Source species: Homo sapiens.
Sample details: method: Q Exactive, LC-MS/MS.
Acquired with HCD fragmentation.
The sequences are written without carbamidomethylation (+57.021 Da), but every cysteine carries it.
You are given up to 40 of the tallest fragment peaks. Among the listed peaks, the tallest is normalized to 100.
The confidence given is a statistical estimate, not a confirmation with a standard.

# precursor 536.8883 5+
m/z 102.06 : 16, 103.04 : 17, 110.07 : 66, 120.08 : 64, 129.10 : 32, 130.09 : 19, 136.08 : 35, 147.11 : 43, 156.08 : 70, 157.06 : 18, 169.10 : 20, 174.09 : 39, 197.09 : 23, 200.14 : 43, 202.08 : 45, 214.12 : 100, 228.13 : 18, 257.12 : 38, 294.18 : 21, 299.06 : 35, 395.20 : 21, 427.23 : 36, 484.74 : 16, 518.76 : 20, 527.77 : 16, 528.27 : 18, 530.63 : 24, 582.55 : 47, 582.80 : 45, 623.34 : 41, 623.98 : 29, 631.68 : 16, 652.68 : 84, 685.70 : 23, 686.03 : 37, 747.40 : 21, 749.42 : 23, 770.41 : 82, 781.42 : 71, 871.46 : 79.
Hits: {"VNINGGAVSLGHPIGM(+15.99)SGARIVGHLTH": 0.90}
PTMs: oxidation on M16 | Formula: C115H190N38O34S | Calculated monoisotopic mass: 2679.4027 Da | Precursor mass error: +0.9 ppm | Matched intensity: 39% | Backbone bonds with an ion: 7 of 26 | Protein match: Acetyl-CoA acetyltransferase, mitochondrial (ACAT1, P24752) | Position in protein: 374-400 | Species: Homo sapiens | Order not fixed by the main ion series: V1-N2, I3-N4, G5-A7, S9-H12, P13-L25
Interpreted peaks: {"b2": 214.12, "y19+++": 652.68, "y15++": 781.42, "y1": 156.08, "immonium H": 110.07, "y2": 257.12, "y20+++ isotope": 686.03, "y15-CH4SO++": 749.42, "b2-NH3": 197.09, "y20+++": 685.70, "internal-SLGH": 395.20, "y23+++": 747.40, "internal-GAV": 228.13}